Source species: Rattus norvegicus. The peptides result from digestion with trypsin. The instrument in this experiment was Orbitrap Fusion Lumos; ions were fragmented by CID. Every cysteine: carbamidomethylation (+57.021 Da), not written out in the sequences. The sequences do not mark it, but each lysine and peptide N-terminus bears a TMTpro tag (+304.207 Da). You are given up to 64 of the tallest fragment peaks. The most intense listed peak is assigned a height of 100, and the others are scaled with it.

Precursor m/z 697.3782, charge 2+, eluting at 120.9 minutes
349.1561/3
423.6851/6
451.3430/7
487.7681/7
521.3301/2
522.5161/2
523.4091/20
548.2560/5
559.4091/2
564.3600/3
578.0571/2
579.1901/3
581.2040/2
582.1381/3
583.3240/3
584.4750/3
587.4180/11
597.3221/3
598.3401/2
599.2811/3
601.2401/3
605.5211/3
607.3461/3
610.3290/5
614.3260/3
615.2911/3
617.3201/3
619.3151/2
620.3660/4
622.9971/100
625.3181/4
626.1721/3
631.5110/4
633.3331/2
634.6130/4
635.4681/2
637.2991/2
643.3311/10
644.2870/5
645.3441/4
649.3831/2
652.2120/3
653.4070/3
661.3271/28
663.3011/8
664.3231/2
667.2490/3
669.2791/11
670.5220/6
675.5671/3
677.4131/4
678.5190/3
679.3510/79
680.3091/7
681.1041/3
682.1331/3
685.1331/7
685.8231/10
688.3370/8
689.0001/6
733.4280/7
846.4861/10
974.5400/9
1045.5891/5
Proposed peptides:
* WELLQAQAM | 60%
* anything else | 40%
Precursor neutral mass: 1392.742 Da
Annotation:
- 349.1561: y3
- 548.2560: y5
- 644.2870: y6-NH3
- 661.3271: y6
- 733.4280: b3
- 846.4861: b4
- 974.5400: b5
- 1045.5891: b6